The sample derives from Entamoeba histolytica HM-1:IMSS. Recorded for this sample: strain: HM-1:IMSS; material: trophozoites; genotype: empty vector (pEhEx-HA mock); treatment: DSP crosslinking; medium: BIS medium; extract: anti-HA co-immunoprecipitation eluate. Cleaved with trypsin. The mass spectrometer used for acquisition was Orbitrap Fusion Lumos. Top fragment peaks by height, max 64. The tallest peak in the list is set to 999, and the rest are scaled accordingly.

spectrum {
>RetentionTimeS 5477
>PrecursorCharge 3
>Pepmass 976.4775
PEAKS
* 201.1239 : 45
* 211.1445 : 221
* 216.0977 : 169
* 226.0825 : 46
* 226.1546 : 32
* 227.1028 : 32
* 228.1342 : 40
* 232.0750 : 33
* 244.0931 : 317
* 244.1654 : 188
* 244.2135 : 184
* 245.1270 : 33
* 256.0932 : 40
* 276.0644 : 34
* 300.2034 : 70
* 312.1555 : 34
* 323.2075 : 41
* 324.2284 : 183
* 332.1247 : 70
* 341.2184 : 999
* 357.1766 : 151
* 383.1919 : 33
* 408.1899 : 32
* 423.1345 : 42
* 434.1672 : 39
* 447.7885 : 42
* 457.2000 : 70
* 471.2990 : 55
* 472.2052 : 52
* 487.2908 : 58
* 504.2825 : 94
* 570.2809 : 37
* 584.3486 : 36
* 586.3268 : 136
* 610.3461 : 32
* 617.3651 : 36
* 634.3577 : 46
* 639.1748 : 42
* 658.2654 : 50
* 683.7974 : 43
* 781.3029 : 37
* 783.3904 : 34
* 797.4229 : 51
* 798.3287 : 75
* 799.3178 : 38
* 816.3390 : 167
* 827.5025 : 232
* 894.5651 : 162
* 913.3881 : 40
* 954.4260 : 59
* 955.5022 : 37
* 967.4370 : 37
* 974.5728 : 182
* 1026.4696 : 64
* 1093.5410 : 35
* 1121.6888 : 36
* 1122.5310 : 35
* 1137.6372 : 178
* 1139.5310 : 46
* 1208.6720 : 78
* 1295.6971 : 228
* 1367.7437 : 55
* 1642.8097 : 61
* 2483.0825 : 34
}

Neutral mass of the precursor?
That works out to 2926.411 Da: (m/z − 1.00728) × 3.

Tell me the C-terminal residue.
Lysine, i.e. K.

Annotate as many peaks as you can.
* 244.1654 = y2
* 341.2184 = y3
* 504.2825 = y4
* 617.3651 = y5
* 827.5025 = y7
* 974.5728 = y8
* 1137.6372 = y9
* 1208.6720 = y10
* 1295.6971 = y11
* 244.0931 = b2
* 357.1766 = b3
* 472.2052 = b4
* 658.2654 = b6
* 816.3390 = b8
* 913.3881 = b9
* 1026.4696 = b10
* 226.1546 = y2-H2O
* 323.2075 = y3-H2O
* 226.0825 = b2-H2O
* 798.3287 = b8-H2O
* 799.3178 = b8-NH3
* 1122.5310 = b11-NH3
* 216.0977 = a2
* 211.1445 = internal PL
* 232.0750 = internal C[+57.0215]A
* 245.1270 = internal FP
* 276.0644 = internal DC[+57.0215]
* 324.2284 = internal PLL
* 408.1899 = internal YFP
* 423.1345 = internal FDC[+57.0215]
* 471.2990 = internal PLLF
* 487.2908 = internal PILY
* 584.3486 = internal PILYP
* 586.3268 = internal PLLFD

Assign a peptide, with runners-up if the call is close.
NEIDADSAPLLFDC[+57.0215]ASAYFPILYPPK
Estimated confidence: 0.99

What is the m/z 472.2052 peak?
The peak at m/z 472.2052 belongs to b4, i.e. the first 4 residues (NEID), charge 1+.

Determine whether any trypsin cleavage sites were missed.
Missed sites: 0.